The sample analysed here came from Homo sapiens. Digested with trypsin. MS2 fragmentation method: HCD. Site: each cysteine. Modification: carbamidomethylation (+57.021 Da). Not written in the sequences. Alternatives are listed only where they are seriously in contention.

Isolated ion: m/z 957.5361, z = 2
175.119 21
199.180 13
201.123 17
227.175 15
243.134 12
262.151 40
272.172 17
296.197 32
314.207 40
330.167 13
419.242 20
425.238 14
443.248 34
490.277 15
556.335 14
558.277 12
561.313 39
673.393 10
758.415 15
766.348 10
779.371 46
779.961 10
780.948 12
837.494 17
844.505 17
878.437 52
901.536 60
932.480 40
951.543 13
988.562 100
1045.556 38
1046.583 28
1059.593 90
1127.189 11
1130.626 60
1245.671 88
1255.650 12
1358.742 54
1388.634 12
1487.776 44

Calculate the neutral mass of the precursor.
1913.058 Da, the result of (m/z minus 1.00728) times 2.

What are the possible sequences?
LLSLELDAASGGLLAAFPR (confidence 99%)

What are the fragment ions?
y1 (175.12), a2 (199.18), internal-LS (201.12), b2 (227.18), internal-LE (243.13), y2 (272.17), b3-H2O (296.20), b3 (314.21), internal-SLE (330.17), y3 (419.24), internal-LSLE (443.25), y4 (490.28), b5 (556.34), y5 (561.31), y8 (844.51), y10 (988.56), y11 (1059.59), y12 (1130.63), y14 (1358.74), y15 (1487.78)